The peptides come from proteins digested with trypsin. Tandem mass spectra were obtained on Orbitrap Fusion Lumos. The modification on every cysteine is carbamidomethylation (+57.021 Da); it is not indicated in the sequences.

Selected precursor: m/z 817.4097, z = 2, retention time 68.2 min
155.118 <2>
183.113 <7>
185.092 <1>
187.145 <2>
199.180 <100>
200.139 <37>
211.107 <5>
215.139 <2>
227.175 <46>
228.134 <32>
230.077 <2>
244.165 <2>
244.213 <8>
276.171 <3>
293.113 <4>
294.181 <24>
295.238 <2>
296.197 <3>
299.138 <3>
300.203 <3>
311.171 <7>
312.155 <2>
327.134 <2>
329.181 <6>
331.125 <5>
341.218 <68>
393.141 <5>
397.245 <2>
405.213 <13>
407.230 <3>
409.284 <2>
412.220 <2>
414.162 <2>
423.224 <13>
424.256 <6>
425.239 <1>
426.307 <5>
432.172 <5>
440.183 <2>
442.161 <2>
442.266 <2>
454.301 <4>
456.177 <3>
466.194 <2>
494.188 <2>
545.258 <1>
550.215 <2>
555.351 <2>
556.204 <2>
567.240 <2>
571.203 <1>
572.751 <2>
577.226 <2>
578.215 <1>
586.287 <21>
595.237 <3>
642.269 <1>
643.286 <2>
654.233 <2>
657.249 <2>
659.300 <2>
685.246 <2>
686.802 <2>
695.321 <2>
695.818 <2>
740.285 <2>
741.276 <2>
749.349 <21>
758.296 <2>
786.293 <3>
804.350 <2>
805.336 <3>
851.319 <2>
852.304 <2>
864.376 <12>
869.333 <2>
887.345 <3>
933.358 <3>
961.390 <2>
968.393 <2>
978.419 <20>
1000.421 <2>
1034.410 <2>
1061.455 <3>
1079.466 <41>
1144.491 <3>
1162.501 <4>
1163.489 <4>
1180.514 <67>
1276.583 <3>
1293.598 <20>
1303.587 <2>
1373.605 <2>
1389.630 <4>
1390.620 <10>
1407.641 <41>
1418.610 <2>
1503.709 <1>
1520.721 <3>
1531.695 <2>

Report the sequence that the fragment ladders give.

Charge 2+ and m/z 817.4097 put the neutral mass of the precursor at 1632.805 Da.

The y series goes from the C-terminus, and its starting value is water plus a proton (19.018):
y2 294.181: +275.163 = possibly F + K
y3 423.224: +129.043 = E
y4 586.287: +163.063 = Y
y5 749.349: +163.062 = Y
y6 864.376: +115.027 = D
y7 978.419: +114.043 = N
y8 1079.466: +101.047 = T
y9 1180.514: +101.048 = T
y10 1293.598: +113.084 = L/I
y11 1407.641: +114.043 = N
y12 1520.721: +113.080 = L/I
The gap from the last y ion to the whole peptide (MH+) is 113.09, which corresponds to L/I

b series | from N-terminus | start H+ (1.007):
b2 227.175: +226.168 = possibly L/I + L/I
b3 341.218: +114.043 = N
b4 454.301: +113.083 = L/I
b5 555.351: +101.050 = T

Reading, N- to C-terminus: LLNLTTNDYYE[275.163] (unresolved stretches are given as masses). L = Leu or Ile.

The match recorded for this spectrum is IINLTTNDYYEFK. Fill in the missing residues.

275.163 = FK (calculated 275.163)
The whole peptide comes to 1632.804 Da, against 1632.805 measured.

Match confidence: secure, 99%
Fragment assignments: a2+ 199.180; b3+ 341.218; y9+ 1180.514; b2+ 227.175; y8+ 1079.466; y11+ 1407.641; internal-IN-CO 200.139; internal-IN 228.134; y2+ 294.181; y4+ 586.287; y5+ 749.349; y7+ 978.419; y10+ 1293.598; y3+ 423.224; y3-H2O+ 405.213; y6+ 864.376; y11-NH3+ 1390.620; internal-NLT-H2O 311.171; internal-NLT 329.181; internal-TTND 432.172; internal-NDY 393.141; a4+ 426.307; internal-TND 331.125; b4+ 454.301; internal-YE 293.113; y9-NH3+ 1163.489; y9-H2O+ 1162.501; y11-H2O+ 1389.630; internal-YYE 456.177; y12+ 1520.721; y2-H2O+ 276.171; y8-H2O+ 1061.455; y10-NH3+ 1276.583; internal-YY-CO 299.138; y11-H2O++ isotope 695.818; y7-NH3+ 961.390; internal-LT 215.139; internal-NDYY 556.204; y11-H2O++ 695.321; internal-YY 327.134; b5+ 555.351; internal-YEF 440.183; internal-DYY 442.161; internal-LT-CO 187.145; internal-INLT 442.266; internal-ND 230.077; internal-TNDY 494.188; y12-NH3+ 1503.709; internal-DYYE 571.203